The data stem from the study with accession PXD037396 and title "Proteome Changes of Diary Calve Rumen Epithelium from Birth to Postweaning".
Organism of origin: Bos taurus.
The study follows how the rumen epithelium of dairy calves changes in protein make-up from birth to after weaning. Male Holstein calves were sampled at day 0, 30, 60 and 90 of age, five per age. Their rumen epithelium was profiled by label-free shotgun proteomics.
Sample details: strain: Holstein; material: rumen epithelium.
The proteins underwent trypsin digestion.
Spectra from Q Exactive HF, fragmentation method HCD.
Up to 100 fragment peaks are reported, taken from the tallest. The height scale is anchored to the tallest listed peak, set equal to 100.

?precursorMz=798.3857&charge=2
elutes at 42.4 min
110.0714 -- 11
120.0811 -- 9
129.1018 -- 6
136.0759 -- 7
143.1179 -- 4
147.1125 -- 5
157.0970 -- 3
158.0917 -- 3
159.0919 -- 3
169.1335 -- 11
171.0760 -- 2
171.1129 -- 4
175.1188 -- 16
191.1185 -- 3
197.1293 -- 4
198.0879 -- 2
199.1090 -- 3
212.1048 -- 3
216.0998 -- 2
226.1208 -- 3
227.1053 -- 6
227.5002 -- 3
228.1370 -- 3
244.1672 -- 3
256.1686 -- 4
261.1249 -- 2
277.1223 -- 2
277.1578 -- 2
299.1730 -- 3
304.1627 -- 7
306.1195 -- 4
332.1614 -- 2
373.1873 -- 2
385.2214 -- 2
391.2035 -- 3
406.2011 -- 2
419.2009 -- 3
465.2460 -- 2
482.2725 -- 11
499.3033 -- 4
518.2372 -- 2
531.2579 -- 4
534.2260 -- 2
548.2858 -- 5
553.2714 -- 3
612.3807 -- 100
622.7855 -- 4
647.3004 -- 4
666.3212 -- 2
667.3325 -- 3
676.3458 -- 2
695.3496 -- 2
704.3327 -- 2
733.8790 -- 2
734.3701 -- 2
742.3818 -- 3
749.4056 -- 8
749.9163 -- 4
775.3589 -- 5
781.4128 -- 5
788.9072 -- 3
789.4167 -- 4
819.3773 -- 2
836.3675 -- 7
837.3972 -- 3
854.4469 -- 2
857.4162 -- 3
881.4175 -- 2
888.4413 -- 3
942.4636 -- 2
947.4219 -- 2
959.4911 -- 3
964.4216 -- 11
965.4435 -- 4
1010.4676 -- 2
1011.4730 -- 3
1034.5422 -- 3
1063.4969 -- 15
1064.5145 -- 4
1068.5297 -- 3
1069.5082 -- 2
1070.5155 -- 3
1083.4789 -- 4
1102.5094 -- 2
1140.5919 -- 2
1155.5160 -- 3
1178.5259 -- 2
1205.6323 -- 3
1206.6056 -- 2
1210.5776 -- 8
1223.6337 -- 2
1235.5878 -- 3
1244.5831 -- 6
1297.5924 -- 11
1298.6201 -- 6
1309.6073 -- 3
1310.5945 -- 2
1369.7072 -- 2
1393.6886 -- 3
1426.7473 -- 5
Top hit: GLQSFVQC(cam)QPFER [0.99]
Modified residues: carbamidomethylation on C8
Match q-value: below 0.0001
Source protein: E3 ubiquitin-protein ligase HUWE1 (HUWE1, A0AAA9SGA6)
Taxon: Bos taurus
Precursor neutral mass: 1594.757 Da
Fragment annotation: y1 at 175.1188, y8 at 1063.4969, y7 at 964.4216, y10 at 1297.5924, immonium F at 120.0811, y9 at 1210.5776, y6 at 836.3675, y2 at 304.1627, y4 at 548.2858, b2 at 171.1129, a2 at 143.1179, y4-17 at 531.2579, y1-17 at 158.0917, b7-18 at 742.3818, b3 at 299.1730, y7-17 at 947.4219, y5 at 676.3458, QPF internal at 373.1873, y11-18(2+) at 704.3327